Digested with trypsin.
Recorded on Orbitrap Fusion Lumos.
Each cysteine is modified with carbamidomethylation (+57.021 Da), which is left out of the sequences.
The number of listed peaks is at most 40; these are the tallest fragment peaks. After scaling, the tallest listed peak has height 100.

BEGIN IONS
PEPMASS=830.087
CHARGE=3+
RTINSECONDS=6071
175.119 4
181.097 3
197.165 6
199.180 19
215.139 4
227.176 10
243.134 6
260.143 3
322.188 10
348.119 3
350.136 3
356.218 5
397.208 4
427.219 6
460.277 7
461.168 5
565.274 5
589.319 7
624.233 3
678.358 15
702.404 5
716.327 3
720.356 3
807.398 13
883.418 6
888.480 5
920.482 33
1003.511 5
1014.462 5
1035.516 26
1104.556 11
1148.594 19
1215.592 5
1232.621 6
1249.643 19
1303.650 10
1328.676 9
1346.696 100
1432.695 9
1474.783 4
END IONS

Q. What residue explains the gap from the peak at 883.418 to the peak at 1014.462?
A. It works out to 131.044, which fits methionine (M) (residue mass 131.040).

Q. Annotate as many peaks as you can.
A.
| m/z | ion |
|---|---|
| 175.12 | y_1 |
| 322.19 | y_2 |
| 565.27 | y_4 |
| 678.36 | y_5 |
| 807.40 | y_6 |
| 920.48 | y_7 |
| 1035.52 | y_8 |
| 1148.59 | y_9 |
| 1249.64 | y_10 |
| 1346.70 | y_11 |
| 1474.78 | y_12 |
| 720.36 | b_6 |
| 883.42 | b_7 |
| 1014.46 | b_8 |
| 1232.62 | y_10-NH3 |
| 1328.68 | y_11-H2O |
| 215.14 | int. TL |
| 243.13 | int. IE |
| 260.14 | int. MK |
| 350.14 | int. FDS |
| 427.22 | int. PTLD |

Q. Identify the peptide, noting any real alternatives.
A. KIEFDSYMKPTLDLELNEFR [99%]
Likely co-fragmented peptide: LIEAQTDWLEALEK, charge 2, m/z 829.94; its peaks: b_2 227.18, b_3 356.22, y_4 460.28, y_5 589.32, y_6 702.40, y_7 888.48, y_8 1003.51, y_9 1104.56, y_11 1303.65, y_12 1432.70